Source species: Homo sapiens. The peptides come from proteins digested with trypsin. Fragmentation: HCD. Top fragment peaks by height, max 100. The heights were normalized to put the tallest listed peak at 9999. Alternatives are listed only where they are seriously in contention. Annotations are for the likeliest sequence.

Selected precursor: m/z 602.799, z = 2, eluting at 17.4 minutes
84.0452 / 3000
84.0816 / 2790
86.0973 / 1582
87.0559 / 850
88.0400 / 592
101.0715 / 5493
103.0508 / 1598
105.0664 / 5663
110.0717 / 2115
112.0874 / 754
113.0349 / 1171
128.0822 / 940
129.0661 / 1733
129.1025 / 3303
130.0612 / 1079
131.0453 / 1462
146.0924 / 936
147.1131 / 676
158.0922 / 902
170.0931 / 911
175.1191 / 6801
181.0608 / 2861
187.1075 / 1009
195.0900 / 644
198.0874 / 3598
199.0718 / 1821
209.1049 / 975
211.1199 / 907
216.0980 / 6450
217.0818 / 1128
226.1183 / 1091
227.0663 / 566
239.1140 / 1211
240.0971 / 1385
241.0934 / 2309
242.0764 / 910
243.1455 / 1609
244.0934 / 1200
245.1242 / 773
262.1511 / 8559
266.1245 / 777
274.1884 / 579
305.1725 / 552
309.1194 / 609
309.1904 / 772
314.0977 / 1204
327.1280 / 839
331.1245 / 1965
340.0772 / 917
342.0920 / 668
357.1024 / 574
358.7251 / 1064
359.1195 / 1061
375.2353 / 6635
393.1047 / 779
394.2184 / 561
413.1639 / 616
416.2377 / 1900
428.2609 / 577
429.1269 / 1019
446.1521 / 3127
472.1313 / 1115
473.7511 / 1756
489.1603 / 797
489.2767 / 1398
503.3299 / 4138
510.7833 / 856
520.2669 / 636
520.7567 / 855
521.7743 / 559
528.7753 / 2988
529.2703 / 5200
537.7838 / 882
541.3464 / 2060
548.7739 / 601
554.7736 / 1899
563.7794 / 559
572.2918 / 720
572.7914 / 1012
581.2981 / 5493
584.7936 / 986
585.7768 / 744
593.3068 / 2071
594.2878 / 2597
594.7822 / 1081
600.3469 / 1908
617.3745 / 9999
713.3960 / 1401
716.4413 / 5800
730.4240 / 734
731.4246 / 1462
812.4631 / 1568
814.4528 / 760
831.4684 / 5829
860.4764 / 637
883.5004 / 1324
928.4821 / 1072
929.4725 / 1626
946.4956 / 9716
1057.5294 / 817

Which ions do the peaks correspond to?
84.0452 = Q-NH3 immonium, 84.0816 = K-NH3 immonium, 86.0973 = L/I immonium, 87.0559 = N immonium, 88.0400 = D immonium, 101.0715 = Q immonium, 103.0508 = a1, 112.0874 = R-NH3 immonium, 131.0453 = b1, 158.0922 = y1-NH3, 175.1191 = y1, 216.0980 = int(QD-CO), 241.0934 = b2-H2O, 242.0764 = b2-NH3, 243.1455 = int(NK), 244.0934 = int(QD), 245.1242 = y2-NH3, 262.1511 = y2, 309.1904 = y5++, 357.1024 = b3-NH3, 358.7251 = y6++, 359.1195 = int(QDD), 375.2353 = y3, 416.2377 = y7++, 472.1313 = b4-NH3, 473.7511 = y8++, 489.1603 = b4, 503.3299 = y4, 528.7753 = y9-H2O++, 529.2703 = y9-NH3++, 537.7838 = y9++, 594.2878 = precursor-NH3++, 600.3469 = y5-NH3, 617.3745 = y5, 716.4413 = y6, 831.4684 = y7, 928.4821 = y8-H2O, 929.4725 = y8-NH3, 946.4956 = y8, 1057.5294 = y9-NH3

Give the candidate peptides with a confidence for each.
- (+43.01)-SQDDVNKISR 99%

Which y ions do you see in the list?
y1, y2, y3, y4, y5, y6, y7, y8 and y9.

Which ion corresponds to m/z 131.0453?
Identity of m/z 131.0453: b1 - the first residue (S), charge 1+.

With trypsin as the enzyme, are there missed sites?
The chain stayed uncut after K7, which makes 1.